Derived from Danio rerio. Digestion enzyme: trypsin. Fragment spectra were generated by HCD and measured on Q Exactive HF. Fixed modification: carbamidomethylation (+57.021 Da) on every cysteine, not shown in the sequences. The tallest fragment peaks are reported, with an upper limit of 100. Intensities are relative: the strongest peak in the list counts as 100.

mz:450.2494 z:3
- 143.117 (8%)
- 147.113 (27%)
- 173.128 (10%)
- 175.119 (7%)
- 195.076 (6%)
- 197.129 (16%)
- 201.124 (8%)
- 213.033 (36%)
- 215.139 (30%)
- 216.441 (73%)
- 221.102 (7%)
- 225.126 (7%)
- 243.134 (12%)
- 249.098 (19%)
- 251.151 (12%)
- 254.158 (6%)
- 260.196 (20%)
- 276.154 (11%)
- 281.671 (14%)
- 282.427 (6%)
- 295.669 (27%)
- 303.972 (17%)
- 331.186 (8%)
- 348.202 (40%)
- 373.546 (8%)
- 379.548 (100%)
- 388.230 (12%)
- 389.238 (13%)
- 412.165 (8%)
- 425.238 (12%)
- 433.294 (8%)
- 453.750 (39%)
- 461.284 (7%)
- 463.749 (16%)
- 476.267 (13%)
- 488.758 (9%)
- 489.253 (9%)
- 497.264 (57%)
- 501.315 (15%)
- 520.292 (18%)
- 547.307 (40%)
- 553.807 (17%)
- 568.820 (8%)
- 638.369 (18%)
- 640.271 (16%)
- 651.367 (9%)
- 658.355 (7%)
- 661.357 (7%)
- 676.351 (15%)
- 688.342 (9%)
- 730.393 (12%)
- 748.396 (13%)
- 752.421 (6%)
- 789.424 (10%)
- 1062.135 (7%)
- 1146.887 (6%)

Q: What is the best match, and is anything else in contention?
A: ELLSGPNHINVR [99%]

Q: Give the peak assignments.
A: 497.26 [y9++] | 453.75 [y8++] | 215.14 [a2] | 638.37 [y5] | 553.81 [y10++] | 501.32 [y4] | 425.24 [y7++] | 388.23 [y3] | 243.13 [b2] | 488.76 [y9-NH3++] | 175.12 [y1] | 225.13 [b2-H2O] | 752.42 [y6]

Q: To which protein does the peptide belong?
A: Phosphoglucomutase-1 (pgm1, Q7SXW7), residues 209 to 220.

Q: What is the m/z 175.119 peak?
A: The ion y1 accounts for m/z 175.119: the last residue (R), charge 1+.